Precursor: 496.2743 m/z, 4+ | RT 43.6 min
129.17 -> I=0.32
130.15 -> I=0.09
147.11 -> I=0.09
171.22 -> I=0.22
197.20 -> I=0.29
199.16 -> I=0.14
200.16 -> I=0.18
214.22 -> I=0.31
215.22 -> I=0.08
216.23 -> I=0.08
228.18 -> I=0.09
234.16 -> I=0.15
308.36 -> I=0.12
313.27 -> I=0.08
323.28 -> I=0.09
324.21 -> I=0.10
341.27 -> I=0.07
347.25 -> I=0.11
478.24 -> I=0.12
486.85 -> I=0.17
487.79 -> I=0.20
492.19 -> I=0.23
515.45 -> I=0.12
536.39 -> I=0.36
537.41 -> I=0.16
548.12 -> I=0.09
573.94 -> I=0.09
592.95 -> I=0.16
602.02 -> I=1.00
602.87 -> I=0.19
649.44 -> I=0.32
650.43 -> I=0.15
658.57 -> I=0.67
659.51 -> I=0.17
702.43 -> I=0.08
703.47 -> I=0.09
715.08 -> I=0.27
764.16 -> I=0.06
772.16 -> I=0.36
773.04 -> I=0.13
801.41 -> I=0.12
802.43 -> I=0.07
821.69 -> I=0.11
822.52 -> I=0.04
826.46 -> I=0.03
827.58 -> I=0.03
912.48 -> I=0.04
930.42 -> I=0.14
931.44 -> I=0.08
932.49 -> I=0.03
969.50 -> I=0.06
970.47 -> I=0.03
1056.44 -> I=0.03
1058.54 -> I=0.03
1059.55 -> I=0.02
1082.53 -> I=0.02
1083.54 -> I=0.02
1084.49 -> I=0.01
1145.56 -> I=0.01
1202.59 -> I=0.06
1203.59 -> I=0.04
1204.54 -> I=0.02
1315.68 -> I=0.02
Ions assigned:
ion	m/z
y1+ +K	147.11
y2+ +S	234.16
y3+ +L	347.25
y4+ +M	478.24
y5++ +H	308.36
y7+ +GE	801.41
y8+ +E	930.42
y9+ +K	1058.54
y10+ +S	1145.56
y11+ +G	1202.59
y11++	602.02
y12+ +L	1315.68
y12++	658.57
y13++ +L	715.08
y14++ +N	772.16
y15++ +V	821.69
y15+++	548.12
b3+ +QIV	341.27
b3++	171.22
y1-H2O+	129.17
y2-H2O+	216.23
y8-H2O+	912.48
y11-H2O++	592.95
b3-H2O+	323.28
b3-NH3+	324.21
b5-H2O+	536.39
a2+	214.22
a3+	313.27
b6-H2O+ or y12-H2O++	649.44
b5-H2O+ isotope	537.41
y7+ isotope	802.43
y8+ isotope	931.44
y9+ isotope	1059.55
y11+ isotope	1203.59
Interpretation: QIVVNLLGSKEGEHMLSK, probability 99%
Mods: none
Formula: C86H148N24O27S
Intensity explained: 68%
Backbone bonds with an ion: 14 of 17
Order not fixed by the main ion series: Q1-V3, G12-E13

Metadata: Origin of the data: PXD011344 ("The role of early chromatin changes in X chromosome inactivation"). The sample is from Mus musculus. The enzyme used for digestion was trypsin. The spectra come from Orbitrap Fusion, and fragmentation was by HCD. The fragment scans are low resolution (about ±0.5 m/z).